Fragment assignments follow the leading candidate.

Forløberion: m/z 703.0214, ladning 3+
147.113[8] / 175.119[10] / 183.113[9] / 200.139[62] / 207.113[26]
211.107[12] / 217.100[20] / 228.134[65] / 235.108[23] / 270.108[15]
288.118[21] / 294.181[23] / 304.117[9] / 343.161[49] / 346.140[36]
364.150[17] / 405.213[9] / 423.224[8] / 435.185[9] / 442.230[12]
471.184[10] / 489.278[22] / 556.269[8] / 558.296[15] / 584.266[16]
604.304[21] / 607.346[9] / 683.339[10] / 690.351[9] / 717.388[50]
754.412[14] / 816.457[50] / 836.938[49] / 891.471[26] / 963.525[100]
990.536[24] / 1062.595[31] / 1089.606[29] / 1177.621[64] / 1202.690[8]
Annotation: 147.11 y1 | 207.11 a2 | 217.10 b2-H2O | 235.11 b2 | 270.11 PGD internal | 288.12 SEA internal | 294.18 y2 | 346.14 b3-H2O | 364.15 b3 | 405.21 y3-H2O | 423.22 y3 | 435.19 b4 | 471.18 PGDSN internal | 584.27 PGDSNI internal | 607.35 y5 | 754.41 y6 | 836.94 y15^2 | 891.47 y7 | 990.54 y8 | 1089.61 y9 | 1202.69 y10
Peptide: FSEAPGDSNIVVHFAIEFK
Assignment confidence: 99%
Next best: -
Calculated mass: 2106.0422 Da
Cleavages seen: 12 of 18
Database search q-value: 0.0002
Residues the ladder does not order: F1-S2, P5-N9, A15-I16
Likely co-fragmented peptide: NLDVFVLDNSLR (2+), giving 175.12 y1 | 228.13 b2 | 343.16 b3 | 442.23 b4 | 489.28 y4 | 604.30 y5 | 717.39 y6 | 816.46 y7 | 963.53 y8 | 1062.60 y9 | 1177.62 y10

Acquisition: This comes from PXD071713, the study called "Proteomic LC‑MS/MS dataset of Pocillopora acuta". The sample was taken from Pocillopora acuta. The sample: material: whole larvae (pool of 10); time: stage 4 settler. Protein digestion was performed with trypsin. Peptides were fragmented with HCD and the spectra were recorded on Q Exactive HF.